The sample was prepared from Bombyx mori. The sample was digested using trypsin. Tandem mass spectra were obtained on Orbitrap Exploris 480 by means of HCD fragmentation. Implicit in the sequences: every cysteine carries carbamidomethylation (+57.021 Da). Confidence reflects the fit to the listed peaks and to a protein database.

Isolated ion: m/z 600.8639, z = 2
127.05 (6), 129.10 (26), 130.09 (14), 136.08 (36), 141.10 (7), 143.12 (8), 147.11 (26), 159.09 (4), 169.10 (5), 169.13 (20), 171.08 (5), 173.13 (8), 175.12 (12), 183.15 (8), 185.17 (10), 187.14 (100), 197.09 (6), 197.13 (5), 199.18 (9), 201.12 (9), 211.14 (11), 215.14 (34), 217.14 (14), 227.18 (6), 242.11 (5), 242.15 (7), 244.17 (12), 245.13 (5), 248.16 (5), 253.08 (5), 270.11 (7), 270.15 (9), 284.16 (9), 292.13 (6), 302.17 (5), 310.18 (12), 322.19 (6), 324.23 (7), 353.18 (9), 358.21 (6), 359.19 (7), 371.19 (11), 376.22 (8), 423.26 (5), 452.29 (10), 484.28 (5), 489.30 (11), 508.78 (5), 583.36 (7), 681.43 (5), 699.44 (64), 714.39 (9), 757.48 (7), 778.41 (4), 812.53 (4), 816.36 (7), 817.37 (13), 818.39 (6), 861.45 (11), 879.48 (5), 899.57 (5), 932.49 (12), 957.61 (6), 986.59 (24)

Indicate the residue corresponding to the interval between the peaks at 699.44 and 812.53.
The interval measures 113.09 and matches leucine or isoleucine (L/I), residue mass 113.08.

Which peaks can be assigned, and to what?
y1 +K (147.11); y2 +T (248.16); y3 +Q (376.22); y4 +L (489.30); y6 +PL (699.44); y7 +I (812.53); y8 +S (899.57); y9 +S (986.59); b2 +TL (215.14); b3 +S (302.17); y1-H2O (129.10); y1-NH3 (130.09); y3-H2O (358.21); y3-NH3 (359.19); y6-H2O (681.43); b2-H2O (197.13); b3-H2O (284.16); b4-H2O (371.19); b5-H2O (484.28); a2 (187.14); internal LS-CO (173.13); internal IP-CO (183.15); internal LL-CO (199.18); internal LS (201.12); internal IP (211.14); internal LL (227.18); internal LQ (242.15); internal IPL (324.23); internal PLLQ (452.29)

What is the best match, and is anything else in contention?
TLSSIPLLQTK
Estimated confidence: very strong

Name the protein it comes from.
Ubiquitin-fold modifier-conjugating enzyme 1 (A0A8R2M5Z3), residues 9 to 19.

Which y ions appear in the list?
y1, y2, y3, y4, y6, y7, y8 and y9.

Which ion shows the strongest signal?
m/z 187.14 corresponds to a2, i.e. the first 2 residues (TL), charge 1+, minus CO.

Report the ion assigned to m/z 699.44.
m/z 699.44 is assigned as y6, that is, the last 6 residues (PLLQTK), charge 1+.